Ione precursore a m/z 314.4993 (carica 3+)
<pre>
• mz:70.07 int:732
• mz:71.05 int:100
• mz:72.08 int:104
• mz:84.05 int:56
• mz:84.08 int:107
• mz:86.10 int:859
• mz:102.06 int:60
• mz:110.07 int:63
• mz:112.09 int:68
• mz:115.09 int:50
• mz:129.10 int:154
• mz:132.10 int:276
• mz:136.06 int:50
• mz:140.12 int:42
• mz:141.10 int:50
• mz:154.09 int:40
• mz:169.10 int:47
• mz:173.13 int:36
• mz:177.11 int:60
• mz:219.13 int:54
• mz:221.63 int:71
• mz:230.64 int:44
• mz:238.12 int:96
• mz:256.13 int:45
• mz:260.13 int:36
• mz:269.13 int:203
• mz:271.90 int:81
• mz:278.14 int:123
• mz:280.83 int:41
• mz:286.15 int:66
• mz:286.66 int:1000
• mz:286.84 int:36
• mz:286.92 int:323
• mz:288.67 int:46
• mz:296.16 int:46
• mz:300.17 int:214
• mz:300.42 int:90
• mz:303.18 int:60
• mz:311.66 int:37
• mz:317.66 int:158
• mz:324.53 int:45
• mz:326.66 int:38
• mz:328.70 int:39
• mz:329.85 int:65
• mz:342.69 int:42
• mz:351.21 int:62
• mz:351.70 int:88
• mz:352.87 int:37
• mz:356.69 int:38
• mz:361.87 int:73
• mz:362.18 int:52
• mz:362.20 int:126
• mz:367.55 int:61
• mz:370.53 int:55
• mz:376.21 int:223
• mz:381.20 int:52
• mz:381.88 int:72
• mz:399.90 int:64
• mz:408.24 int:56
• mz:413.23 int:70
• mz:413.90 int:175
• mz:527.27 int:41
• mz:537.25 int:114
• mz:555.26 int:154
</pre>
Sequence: RSHSSPASL, 99%
PTMs: none
Formula: C38H64N14O14
Calculated mass: 940.4726 Da
Mass error: +3.6 ppm
Share of listed intensity explained: 41%
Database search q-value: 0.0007
Peak annotations: 132.10 is y1; 219.13 is y2; 381.20 is b3; 555.26 is b5; 278.14 is b5^2; 326.66 is b6^2; 362.18 is b7^2; 537.25 is b5-18; 269.13 is b5-18^2; 317.66 is b6-18^2; 527.27 is a5; 238.12 is int(SPA-18); 256.13 is int(SPA); 70.07 is imm P; 86.10 is imm L/I; 110.07 is imm H; 112.09 is imm R-17

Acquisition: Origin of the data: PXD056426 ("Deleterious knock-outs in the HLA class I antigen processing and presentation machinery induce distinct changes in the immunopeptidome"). In terms of species, the sample is from Homo sapiens. Sample details: strain: HAP1; material: cultured cells; extract: HLA class I immunopeptides (W6/32 immunoprecipitation). No digest: the peptides were measured without adding a protease. Spectra from Q Exactive HF, fragmentation method HCD.